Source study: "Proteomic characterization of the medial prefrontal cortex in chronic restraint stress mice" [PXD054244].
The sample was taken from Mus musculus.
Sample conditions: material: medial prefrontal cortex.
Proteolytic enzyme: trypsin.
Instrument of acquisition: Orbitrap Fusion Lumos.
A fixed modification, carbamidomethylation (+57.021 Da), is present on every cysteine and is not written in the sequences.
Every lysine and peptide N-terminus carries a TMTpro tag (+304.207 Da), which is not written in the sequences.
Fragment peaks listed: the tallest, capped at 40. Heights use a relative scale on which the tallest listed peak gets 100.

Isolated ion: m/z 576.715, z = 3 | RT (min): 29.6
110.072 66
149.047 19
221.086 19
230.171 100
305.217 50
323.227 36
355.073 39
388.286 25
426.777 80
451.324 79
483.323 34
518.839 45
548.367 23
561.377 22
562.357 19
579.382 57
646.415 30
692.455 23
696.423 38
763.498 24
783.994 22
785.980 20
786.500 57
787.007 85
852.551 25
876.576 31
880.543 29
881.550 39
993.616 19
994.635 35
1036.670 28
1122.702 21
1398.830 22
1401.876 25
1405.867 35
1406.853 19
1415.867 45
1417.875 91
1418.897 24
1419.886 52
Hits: {"KDLAIQK": "almost certain, 99%"}
Modified residues: only the fixed ones; Elemental formula: C60[13C]21H141N13[15N]6O20; Bond coverage: 5 of 6; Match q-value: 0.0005; Source protein: Rab5 GDP/GTP exchange factor (Rabgef1, Q9JM13); Protein's organism: Mus musculus; Stretches of unproven order: K1-D2
Identified fragments: whole tag at 305.217, b2^2+ at 426.777, y1 at 451.324, b3^2+ at 483.323, b4^2+ at 518.839, y2-NH3 at 562.357, y2 at 579.382, y3 at 692.455, y4 at 763.498, b2 at 852.551, y5 at 876.576, b4 at 1036.670